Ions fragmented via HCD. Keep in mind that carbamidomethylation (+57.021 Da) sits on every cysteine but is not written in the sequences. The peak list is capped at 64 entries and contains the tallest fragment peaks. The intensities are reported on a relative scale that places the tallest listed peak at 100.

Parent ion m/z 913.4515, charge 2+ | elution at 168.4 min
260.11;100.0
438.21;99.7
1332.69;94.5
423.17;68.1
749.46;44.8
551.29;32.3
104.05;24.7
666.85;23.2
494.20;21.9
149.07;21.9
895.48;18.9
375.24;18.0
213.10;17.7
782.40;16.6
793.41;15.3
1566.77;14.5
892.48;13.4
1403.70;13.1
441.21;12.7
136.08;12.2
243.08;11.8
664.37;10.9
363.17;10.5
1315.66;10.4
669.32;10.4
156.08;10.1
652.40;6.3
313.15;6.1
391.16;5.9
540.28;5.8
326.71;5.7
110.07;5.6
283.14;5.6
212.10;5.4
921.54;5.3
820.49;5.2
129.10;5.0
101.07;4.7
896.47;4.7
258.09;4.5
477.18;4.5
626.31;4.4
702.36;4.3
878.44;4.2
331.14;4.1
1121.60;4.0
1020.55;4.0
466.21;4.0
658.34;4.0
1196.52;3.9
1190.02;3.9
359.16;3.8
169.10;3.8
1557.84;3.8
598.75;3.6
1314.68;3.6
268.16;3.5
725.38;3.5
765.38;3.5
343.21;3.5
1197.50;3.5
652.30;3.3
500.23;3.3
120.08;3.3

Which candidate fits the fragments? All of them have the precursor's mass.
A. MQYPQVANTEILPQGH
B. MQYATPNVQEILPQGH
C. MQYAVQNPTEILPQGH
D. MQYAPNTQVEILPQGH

Candidate D, MQYAPNTQVEILPQGH.

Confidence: 0.99
Interpreted peaks:
* 101.07 = Imm-Q
* 104.05 = Imm-M
* 110.07 = Imm-H
* 136.08 = Imm-Y
* 156.08 = y1
* 169.10 = internal-AP
* 212.10 = internal-PN
* 213.10 = y2
* 243.08 = b2-NH3
* 260.11 = b2
* 283.14 = internal-APN
* 313.15 = internal-PNT
* 363.17 = internal-QYA
* 423.17 = b3
* 438.21 = y4
* 441.21 = internal-PNTQ
* 466.21 = a4
* 477.18 = b4-NH3
* 494.20 = b4
* 540.28 = internal-PNTQV
* 551.29 = y5
* 658.34 = y12-NH3 2+
* 664.37 = y6
* 666.85 = y12 2+
* 669.32 = internal-PNTQVE
* 702.36 = y13 2+
* 793.41 = y7
* 892.48 = y8
* 1020.55 = y9
* 1121.60 = y10
* 1314.68 = y12-H2O
* 1315.66 = y12-NH3
* 1332.69 = y12
* 1403.70 = y13
* 1566.77 = y14
Likely also present: GTEAPAVVTEEEDDDEETAPPVIAPR/3 at m/z 913.09, with y3 343.21, b4 359.16, b7 626.31, b8 725.38, y7 749.46